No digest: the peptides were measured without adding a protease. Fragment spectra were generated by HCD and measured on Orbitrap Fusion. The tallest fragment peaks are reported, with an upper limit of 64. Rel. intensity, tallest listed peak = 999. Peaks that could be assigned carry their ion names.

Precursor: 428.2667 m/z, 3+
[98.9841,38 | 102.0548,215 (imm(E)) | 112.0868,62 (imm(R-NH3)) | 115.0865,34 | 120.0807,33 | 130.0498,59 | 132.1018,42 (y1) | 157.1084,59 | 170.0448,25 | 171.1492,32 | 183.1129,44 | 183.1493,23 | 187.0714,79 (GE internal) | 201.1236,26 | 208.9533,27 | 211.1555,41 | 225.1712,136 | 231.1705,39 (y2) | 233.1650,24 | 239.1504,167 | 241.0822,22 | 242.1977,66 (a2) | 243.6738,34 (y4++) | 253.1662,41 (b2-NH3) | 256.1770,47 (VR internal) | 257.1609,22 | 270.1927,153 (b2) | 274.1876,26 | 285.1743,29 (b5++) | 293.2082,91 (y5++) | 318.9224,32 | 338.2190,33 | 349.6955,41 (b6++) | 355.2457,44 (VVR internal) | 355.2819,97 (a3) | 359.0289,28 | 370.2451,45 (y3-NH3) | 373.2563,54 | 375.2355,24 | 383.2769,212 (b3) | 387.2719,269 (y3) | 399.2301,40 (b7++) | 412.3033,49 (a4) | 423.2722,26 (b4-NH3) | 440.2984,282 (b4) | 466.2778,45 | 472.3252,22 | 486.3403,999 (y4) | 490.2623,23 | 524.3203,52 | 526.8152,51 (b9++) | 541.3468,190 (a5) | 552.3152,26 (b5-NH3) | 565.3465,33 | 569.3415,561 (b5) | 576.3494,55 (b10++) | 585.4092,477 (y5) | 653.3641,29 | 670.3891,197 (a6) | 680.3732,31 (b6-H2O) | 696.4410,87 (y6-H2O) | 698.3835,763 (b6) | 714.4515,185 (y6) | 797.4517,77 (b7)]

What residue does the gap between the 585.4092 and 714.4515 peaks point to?
Delta = 129.0423; match: glutamate (E) (residue mass 129.0426).

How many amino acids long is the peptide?
11 amino acid residues.

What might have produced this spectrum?
1) RLLGEEVVRVL 0.99

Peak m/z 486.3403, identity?
The ion observed at m/z 486.3403 is y4. It represents the last 4 residues (VRVL), charge 1+.